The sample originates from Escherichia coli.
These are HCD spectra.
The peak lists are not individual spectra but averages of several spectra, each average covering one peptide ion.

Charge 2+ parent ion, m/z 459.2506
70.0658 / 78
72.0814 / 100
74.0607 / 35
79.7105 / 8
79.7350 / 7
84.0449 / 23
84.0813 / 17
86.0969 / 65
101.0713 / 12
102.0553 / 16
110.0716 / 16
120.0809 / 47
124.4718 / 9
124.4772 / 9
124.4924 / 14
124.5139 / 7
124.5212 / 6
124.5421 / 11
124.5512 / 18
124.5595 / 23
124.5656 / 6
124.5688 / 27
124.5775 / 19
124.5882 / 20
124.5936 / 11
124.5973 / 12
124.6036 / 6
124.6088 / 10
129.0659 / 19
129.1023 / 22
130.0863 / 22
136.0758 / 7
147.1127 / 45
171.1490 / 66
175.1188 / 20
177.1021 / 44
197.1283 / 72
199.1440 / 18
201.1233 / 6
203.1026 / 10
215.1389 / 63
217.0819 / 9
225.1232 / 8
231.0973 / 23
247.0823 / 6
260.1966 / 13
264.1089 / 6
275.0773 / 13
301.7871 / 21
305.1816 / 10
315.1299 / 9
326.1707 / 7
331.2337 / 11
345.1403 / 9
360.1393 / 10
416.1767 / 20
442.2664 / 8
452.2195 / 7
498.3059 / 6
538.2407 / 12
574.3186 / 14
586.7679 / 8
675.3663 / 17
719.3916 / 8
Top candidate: EITDQAIK [0.99]
Share of listed intensity explained: 34%; Bond coverage: 5 of 7; Source protein: Type I restriction enzyme EcoKI endonuclease subunit (hsdR, P08956); Order taken from the database: E1-I2, D4-Q5
Annotated peaks:
70.0658 / 78 [unassigned]
72.0814 / 100 [unassigned]
74.0607 / 35 [imm T]
79.7105 / 8 [unassigned]
79.7350 / 7 [unassigned]
84.0449 / 23 [imm E-H2O]
84.0813 / 17 [imm K-NH3]
86.0969 / 65 [imm L/I]
101.0713 / 12 [imm Q]
102.0553 / 16 [a1]
110.0716 / 16 [unassigned]
120.0809 / 47 [unassigned]
124.4718 / 9 [unassigned]
124.4772 / 9 [unassigned]
124.4924 / 14 [unassigned]
124.5139 / 7 [unassigned]
124.5212 / 6 [unassigned]
124.5421 / 11 [unassigned]
124.5512 / 18 [unassigned]
124.5595 / 23 [unassigned]
124.5656 / 6 [unassigned]
124.5688 / 27 [unassigned]
124.5775 / 19 [unassigned]
124.5882 / 20 [unassigned]
124.5936 / 11 [unassigned]
124.5973 / 12 [unassigned]
124.6036 / 6 [unassigned]
124.6088 / 10 [unassigned]
129.0659 / 19 [unassigned]
129.1023 / 22 [y1-H2O]
130.0863 / 22 [y1-NH3]
136.0758 / 7 [unassigned]
147.1127 / 45 [y1]
171.1490 / 66 [unassigned]
175.1188 / 20 [unassigned]
177.1021 / 44 [unassigned]
197.1283 / 72 [unassigned]
199.1440 / 18 [unassigned]
201.1233 / 6 [unassigned]
203.1026 / 10 [unassigned]
215.1389 / 63 [a2]
217.0819 / 9 [unassigned]
225.1232 / 8 [b2-H2O]
231.0973 / 23 [unassigned]
247.0823 / 6 [unassigned]
260.1966 / 13 [y2]
264.1089 / 6 [unassigned]
275.0773 / 13 [unassigned]
301.7871 / 21 [unassigned]
305.1816 / 10 [unassigned]
315.1299 / 9 [int DQA]
326.1707 / 7 [b3-H2O]
331.2337 / 11 [y3]
345.1403 / 9 [int TDQ]
360.1393 / 10 [unassigned]
416.1767 / 20 [int TDQA]
442.2664 / 8 [y4-NH3]
452.2195 / 7 [unassigned]
498.3059 / 6 [unassigned]
538.2407 / 12 [unassigned]
574.3186 / 14 [y5]
586.7679 / 8 [unassigned]
675.3663 / 17 [y6]
719.3916 / 8 [unassigned]